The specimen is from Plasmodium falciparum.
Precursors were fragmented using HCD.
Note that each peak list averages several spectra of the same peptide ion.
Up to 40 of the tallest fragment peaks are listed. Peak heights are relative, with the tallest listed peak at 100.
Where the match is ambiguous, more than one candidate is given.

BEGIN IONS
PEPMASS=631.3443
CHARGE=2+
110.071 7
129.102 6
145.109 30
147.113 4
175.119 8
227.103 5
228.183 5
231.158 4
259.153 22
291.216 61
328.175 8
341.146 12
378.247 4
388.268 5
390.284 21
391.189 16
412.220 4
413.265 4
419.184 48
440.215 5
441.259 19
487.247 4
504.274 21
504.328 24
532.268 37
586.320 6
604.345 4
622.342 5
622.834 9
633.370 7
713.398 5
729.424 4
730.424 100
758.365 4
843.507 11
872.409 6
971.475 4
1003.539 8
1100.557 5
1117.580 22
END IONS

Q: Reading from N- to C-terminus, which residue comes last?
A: Lysine (K).

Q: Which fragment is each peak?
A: 730.424 y5 | 291.216 y1 | 419.184 b2 | 532.268 b3 | 145.109 intact tag | 504.328 y3 | 259.153 b1 | 504.274 a3 | 390.284 y2 | 391.189 a2 | 341.146 int PEN | 843.507 y6 | 622.834 prec-NH3^2 | 1003.539 y7 | 633.370 y4 | 872.409 b6 | 440.215 int PENV | 622.342 prec-H2O^2 | 713.398 y5-NH3 | 227.103 int PE | 758.365 b5 | 231.158 a1 | 971.475 b7

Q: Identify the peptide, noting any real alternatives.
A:
1) [iTRAQ4plex]-NC[Carbamidomethyl]LPENVK[iTRAQ4plex] (99%)